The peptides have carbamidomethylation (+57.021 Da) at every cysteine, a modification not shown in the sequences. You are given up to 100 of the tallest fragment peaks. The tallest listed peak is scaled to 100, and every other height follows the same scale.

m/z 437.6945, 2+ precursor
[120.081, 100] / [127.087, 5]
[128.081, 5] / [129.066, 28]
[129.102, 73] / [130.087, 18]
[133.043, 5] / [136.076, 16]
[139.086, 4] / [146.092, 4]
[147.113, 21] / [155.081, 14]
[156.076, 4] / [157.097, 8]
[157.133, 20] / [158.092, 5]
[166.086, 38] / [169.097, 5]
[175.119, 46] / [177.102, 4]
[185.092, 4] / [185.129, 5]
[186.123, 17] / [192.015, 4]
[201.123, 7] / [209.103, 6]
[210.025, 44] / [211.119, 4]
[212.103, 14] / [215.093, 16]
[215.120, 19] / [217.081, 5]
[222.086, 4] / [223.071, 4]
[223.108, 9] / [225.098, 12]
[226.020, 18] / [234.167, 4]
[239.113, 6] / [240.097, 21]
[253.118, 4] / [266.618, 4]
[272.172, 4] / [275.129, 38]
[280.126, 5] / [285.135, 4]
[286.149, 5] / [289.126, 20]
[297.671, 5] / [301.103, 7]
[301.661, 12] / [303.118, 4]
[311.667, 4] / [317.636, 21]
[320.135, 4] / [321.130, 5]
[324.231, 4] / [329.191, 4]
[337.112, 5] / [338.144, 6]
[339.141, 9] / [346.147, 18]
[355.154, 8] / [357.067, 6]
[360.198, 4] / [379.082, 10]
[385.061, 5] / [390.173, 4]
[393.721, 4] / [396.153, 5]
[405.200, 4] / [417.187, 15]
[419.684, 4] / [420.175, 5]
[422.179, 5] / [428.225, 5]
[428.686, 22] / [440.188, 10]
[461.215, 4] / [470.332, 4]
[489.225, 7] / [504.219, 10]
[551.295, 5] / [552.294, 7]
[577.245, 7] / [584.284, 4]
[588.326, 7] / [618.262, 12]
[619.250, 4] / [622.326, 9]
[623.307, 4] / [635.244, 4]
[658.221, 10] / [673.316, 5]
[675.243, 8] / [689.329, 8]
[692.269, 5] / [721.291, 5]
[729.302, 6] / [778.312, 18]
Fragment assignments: 166.086 [y1], 223.108 [y2], 280.126 [y3], 417.187 [y4], 504.219 [y5], 618.262 [y6], 355.154 [b7^2], 239.113 [b2-H2O], 240.097 [b2-NH3], 440.188 [b4-H2O], 577.245 [b5-H2O], 289.126 [b5-H2O^2], 317.636 [b6-H2O^2], 692.269 [b7-NH3], 346.147 [b7-H2O^2], 428.686 [parent-H2O^2], 321.130 [internal NSH-H2O], 339.141 [internal NSH], 120.081 [F immonium]
Matches:
1) QQNSHGGF, confident
Modified residues: none
Molecular formula: C36H51N13O13
Calculated mass: 873.3729 Da
Share of listed intensity explained: 31%
Bond coverage: 6 of 7
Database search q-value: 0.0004
Cleavage: one end was not made by the enzyme
Residues whose order the peaks leave open: none

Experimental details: Sample source (organism): Mus musculus. Recorded for this sample: material: prostate tissue small extracellular vesicles; extract: ultracentrifugation with iodixanol density cushion. The proteins had been digested by trypsin. Fragmentation was carried out by HCD, with Q Exactive HF as the instrument.